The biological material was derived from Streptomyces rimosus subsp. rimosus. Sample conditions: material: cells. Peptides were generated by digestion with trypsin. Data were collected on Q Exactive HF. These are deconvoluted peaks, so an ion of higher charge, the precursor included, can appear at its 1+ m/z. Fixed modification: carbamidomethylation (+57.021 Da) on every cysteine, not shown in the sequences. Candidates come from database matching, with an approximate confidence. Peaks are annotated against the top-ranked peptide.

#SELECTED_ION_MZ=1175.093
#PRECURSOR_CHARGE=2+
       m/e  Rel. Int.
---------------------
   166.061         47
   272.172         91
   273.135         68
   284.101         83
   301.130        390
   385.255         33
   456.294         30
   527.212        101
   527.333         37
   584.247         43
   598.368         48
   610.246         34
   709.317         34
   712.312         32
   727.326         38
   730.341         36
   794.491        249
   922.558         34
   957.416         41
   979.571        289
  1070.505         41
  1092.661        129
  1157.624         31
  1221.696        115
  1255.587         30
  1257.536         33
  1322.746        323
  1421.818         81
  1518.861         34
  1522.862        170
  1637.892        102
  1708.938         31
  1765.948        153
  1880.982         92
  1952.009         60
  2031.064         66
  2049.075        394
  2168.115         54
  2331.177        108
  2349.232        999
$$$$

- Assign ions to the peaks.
  y21+ 2049.075, b2+ 301.130, y13+ 1322.746, y10+ 979.571, y8+ 794.491, y15+ 1522.862, y18+ 1765.948, y11+ 1092.661, y12+ 1221.696, y16+ 1637.892, int(PADGAD) 527.212, y19+ 1880.982, y2+ 272.172, y14+ 1421.818, a2+ 273.135, y21-H2O+ 2031.064, y20+ 1952.009, y22-H2O+ 2168.115, y6+ 598.368, b5+ 584.247, y5+ 527.333, y9+ 922.558, y3+ 385.255, b12+ 1257.536, b7+ 712.312, y17+ 1708.938, y4+ 456.294

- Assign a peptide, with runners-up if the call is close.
  YHPADGADTVTEIGQPVAAALPR (0.99)

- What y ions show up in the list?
  y2, y3, y4, y5, y6, y8, y9, y10, y11, y12, y13, y14, y15, y16, y17, y18, y19, y20 and y21.

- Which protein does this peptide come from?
  L-arabinolactonase (araB1, A0ABY3ZAB3), residues 39 to 61.

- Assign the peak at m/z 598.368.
  m/z 598.368 is labelled y6+, which refers to the last 6 residues (AAALPR), charge 1+.